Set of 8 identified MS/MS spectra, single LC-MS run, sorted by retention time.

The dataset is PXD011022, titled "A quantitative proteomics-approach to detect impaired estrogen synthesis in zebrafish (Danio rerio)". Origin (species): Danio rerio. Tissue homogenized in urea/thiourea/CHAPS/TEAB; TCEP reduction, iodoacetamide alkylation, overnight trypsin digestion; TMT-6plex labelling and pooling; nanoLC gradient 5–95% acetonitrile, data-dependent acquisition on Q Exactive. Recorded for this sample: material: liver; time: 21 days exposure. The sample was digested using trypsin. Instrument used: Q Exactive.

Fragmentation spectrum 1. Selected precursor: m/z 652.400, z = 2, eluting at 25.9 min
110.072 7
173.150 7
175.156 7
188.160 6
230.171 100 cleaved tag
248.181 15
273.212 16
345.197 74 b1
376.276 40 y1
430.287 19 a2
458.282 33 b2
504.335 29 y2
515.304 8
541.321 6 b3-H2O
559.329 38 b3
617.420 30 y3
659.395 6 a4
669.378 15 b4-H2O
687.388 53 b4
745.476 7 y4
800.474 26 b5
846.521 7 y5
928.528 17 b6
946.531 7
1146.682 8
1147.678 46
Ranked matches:
- (tmt)-DLTQLQK(tmt) (0.99)
Monoisotopic mass: 1302.7913 Da; Neutral mass: 1302.785 Da; Residues the ladder does not order: none

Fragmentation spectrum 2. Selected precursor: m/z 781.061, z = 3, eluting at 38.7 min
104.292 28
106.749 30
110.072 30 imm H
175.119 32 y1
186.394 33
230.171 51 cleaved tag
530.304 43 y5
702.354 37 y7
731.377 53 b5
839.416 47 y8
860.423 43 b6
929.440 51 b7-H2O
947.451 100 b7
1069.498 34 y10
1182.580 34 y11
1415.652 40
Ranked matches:
- (tmt)-LDGSEESVLITEHGDLGQGR (0.90)
Monoisotopic mass: 2340.1760 Da; Neutral mass: 2340.161 Da; Residues the ladder does not order: L1-E5, V8-L9, T11-E12, G14-D15, L16-G19

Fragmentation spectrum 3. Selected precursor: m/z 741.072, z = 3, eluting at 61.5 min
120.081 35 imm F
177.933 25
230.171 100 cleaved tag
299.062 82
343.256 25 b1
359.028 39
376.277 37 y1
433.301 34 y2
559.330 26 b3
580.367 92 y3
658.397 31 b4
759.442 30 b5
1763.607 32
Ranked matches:
- (tmt)-LSEVTAVDTEGNPVFGK(tmt) (0.90)
Monoisotopic mass: 2220.2044 Da; Neutral mass: 2220.194 Da; Residues the ladder does not order: S2-E3, A6-V14

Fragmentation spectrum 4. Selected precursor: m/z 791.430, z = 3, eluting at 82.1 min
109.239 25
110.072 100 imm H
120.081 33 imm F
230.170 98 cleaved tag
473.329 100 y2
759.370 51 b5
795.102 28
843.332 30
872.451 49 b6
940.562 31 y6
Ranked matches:
- (tmt)-DVEADLIFHYPQELPK(tmt) (0.90)
Monoisotopic mass: 2371.2829 Da; Neutral mass: 2371.268 Da; Residues the ladder does not order: D1-D5, I7-Y10, P11-L14, P15-K16

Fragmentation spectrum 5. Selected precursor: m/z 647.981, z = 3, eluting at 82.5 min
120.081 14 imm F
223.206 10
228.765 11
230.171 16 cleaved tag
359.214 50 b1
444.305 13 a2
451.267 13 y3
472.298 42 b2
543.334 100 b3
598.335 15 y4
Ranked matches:
- (tmt)-ELAPC(cam)DENWFYIR (0.90)
Monoisotopic mass: 1940.9294 Da; Neutral mass: 1940.921 Da; Residues the ladder does not order: P4-W9, Y11-R13

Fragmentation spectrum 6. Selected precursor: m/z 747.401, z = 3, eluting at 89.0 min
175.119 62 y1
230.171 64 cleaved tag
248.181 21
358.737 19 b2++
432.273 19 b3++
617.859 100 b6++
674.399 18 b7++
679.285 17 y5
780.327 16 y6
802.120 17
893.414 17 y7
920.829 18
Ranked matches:
- (tmt)-K(tmt)EFLEELLTTQC(cam)DR (0.99)
Monoisotopic mass: 2239.1924 Da; Neutral mass: 2239.181 Da; Residues the ladder does not order: K1-E2, L4-E6, T10-D13

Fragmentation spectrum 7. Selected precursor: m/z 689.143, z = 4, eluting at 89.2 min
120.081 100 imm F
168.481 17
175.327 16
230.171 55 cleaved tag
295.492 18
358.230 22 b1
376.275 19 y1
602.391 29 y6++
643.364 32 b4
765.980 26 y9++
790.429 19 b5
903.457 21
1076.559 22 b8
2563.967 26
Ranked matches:
- (tmt)-QPTSFTGQFVIDEDILK(tmt)K(tmt) (0.90)
Monoisotopic mass: 2752.5620 Da; Neutral mass: 2752.543 Da; Residues the ladder does not order: P2-S4, T6-Q8, V10-D12, E13-K17

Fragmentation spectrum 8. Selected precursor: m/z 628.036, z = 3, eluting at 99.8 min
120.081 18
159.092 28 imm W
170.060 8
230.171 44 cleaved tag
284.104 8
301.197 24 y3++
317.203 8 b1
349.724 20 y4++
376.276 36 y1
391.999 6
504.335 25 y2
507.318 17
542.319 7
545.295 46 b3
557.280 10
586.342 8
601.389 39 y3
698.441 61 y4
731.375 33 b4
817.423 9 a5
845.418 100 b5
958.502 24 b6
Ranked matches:
- (tmt)-SPMWNILLPPQK(tmt) (0.99)
Monoisotopic mass: 1881.0952 Da; Neutral mass: 1881.086 Da; Residues the ladder does not order: P2-M3